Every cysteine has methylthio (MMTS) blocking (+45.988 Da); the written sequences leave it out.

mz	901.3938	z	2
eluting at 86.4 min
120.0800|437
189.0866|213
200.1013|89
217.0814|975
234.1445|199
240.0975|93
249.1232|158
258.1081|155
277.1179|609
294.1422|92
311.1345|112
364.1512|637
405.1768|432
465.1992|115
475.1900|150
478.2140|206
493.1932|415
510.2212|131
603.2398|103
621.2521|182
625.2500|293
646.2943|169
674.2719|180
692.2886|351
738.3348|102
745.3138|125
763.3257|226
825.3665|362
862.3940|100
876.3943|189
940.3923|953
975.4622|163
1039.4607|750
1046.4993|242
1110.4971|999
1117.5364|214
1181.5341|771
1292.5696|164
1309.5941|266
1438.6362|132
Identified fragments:
234.1445,y2 +SK
478.2140,y4 +DE
625.2500,y5 +M[Oxidation]
738.3348,y6 +I
825.3665,y7 +S
940.3923,y8 +D
1039.4607,y9 +V
1110.4971,y10 +A
1181.5341,y11 +A
1309.5941,y12 +Q
1438.6362,y13 +E
217.0814,b2 +SE
364.1512,b3 +F
493.1932,b4 +E
621.2521,b5 +Q
692.2886,b6 +A
763.3257,b7 +A
862.3940,b8 +V
876.3943,y8-CH4SO
975.4622,y9-CH4SO
1046.4993,y10-CH4SO
1117.5364,y11-CH4SO
1292.5696,y12-NH3
646.2943,y12-H2O²⁺
603.2398,b5-H2O
674.2719,b6-H2O
745.3138,b7-H2O
189.0866,a2
465.1992,a4
200.1013,int. QA
240.0975,int. EQ-H2O
249.1232,int. EF-CO
258.1081,int. EQ
277.1179,int. EF
405.1768,int. FEQ
120.0800,immonium F
Likeliest peptide: SEFEQAAVDSIM[Oxidation]DESK [99%]
Modifications: oxidation on M12 | Theoretical neutral mass: 1800.7724 Da | Error: +0.4 ppm | Intensity explained: 96% | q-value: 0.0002 | Organism: Heligmosomoides polygyrus

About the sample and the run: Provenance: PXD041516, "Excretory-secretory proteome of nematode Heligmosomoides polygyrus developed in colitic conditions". Taxonomy: Heligmosomoides polygyrus bakeri. Conditions of this sample: material: excretory-secretory products; time: L4 stage (6 days post infection). Proteins were proteolysed with trypsin. The mass spectrometer used for acquisition was LTQ Orbitrap Elite.